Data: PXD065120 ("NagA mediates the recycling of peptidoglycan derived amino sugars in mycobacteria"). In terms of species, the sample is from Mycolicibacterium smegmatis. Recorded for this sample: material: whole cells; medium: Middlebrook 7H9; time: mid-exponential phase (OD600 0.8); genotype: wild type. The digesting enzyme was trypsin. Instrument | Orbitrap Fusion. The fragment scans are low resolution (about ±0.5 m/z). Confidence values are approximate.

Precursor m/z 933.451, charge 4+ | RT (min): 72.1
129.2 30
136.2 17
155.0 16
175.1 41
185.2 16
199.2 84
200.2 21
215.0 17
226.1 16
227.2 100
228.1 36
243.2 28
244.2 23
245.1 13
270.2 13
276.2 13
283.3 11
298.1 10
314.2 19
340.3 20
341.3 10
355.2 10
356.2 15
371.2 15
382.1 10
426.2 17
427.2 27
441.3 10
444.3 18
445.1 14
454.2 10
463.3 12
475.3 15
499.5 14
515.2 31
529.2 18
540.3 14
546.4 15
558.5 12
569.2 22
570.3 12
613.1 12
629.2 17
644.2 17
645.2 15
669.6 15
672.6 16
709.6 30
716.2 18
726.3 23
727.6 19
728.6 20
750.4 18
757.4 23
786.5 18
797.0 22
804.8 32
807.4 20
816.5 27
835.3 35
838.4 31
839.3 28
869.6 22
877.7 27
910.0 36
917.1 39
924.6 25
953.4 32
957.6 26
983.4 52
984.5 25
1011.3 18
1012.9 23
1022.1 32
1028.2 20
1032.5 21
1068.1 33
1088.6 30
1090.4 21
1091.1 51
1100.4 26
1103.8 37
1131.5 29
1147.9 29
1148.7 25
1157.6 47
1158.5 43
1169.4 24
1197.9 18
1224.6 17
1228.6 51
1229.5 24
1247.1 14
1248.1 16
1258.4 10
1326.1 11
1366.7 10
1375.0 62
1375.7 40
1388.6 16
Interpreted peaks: immonium Y 136.2 | y1 175.1 | a2 199.2 | b2 227.2 | y2 276.2 | b3 340.3 | y6^2 355.2 | a4 441.3 | y4 475.3 | b5 540.3 | y5 546.4 | b13^2 669.6 | b23^3 835.3 | y7 838.4 | y25^3 917.1 | y8 953.4 | y17^2 957.6 | y18^2 1022.1 | b19^2 1032.5 | b20^2 1068.1 | y9 1100.4 | b21^2 1103.8 | y10 1157.6 | y10 M+1 1158.5 | y21^2 1197.9 | y11 1228.6 | y11 M+1 1229.5 | y22^2 1247.1 | y24^2 1326.1 | y25^2 1375.0 | y12 1388.6
Putative peptide: LLLEAEDKAPGTVVDHEFVAAHC[Carbamidomethyl]AGFDEYAAQTR
Confidence in the match: 99%
Modifications: carbamidomethylation on C23; Calculated monoisotopic mass: 3729.7733 Da; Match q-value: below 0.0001; Stretches of unproven order: E4-A5, E6-A9, G11-T12, V14-H16, F18-V19, A31-Q32